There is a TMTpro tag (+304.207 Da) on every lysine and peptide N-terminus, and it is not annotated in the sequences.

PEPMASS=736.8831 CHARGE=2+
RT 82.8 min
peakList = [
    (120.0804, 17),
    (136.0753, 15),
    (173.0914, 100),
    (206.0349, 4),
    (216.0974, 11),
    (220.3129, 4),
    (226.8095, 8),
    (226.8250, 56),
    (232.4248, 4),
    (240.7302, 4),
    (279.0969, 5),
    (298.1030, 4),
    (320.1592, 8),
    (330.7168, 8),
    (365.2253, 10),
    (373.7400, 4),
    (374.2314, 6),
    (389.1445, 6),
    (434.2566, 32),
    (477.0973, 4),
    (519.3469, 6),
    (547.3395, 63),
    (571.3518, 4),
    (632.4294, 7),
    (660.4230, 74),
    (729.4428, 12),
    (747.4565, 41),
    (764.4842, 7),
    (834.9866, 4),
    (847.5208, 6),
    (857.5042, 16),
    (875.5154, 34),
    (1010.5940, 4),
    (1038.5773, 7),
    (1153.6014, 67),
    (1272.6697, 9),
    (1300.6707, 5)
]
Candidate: ELLSQYDFPG (firm, 99%)
PTMs: only the fixed ones
Theoretical neutral mass: 1471.7520 Da
Precursor error: -0.2 ppm
Intensity explained: 79%
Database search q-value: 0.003
Measured neutral mass: 1471.752 Da
Identified fragments:
  173.0914 y2
  320.1592 y3
  434.2566 b1
  547.3395 b2
  660.4230 b3
  747.4565 b4
  875.5154 b5
  1038.5773 b6
  1153.6014 b7
  1300.6707 b8
  729.4428 b4-18
  857.5042 b5-18
  519.3469 a2
  632.4294 a3
  847.5208 a5
  1272.6697 a8
  216.0974 SQ internal
  279.0969 YD internal
  120.0804 imm(F)
  136.0753 imm(Y)

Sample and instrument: Protease used: trypsin. Which instrument? Orbitrap Fusion Lumos.